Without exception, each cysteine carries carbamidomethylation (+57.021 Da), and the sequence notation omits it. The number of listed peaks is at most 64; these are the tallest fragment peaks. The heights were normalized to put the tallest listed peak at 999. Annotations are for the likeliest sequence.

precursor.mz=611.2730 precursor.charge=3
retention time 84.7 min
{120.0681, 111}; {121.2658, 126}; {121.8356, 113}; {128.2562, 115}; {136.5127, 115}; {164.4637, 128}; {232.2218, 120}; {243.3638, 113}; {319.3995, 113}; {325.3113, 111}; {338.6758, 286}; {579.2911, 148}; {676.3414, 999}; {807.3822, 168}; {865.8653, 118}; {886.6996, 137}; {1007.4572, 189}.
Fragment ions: y5(2+) at 338.6758, y4 at 579.2911, y5 at 676.3414, y6 at 807.3822, y8 at 1007.4572
Best candidate: DNPTGWGPAEMPEQFR
Estimated confidence: fairly high
Modifications: none
Elemental formula: C80H114N22O26S
Calculated monoisotopic mass: 1830.7995 Da
Mass error: -1.3 ppm
Matched intensity: 56%
Bond coverage: 4 of 15
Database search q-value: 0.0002
Organism: Trichoplusia ni
Measured neutral mass: 1830.797 Da

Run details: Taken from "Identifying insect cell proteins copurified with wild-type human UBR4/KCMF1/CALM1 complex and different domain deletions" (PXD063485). This one is from Trichoplusia ni. Recorded for this sample: strain: High Five cells; material: purified recombinant human UBR4/KCMF1/CALM1 complex with copurified insect proteins; extract: HisTrap affinity and size-exclusion purification. Proteolysis: Asp-N. Mass spectrometer Orbitrap Exploris 480, fragmentation HCD.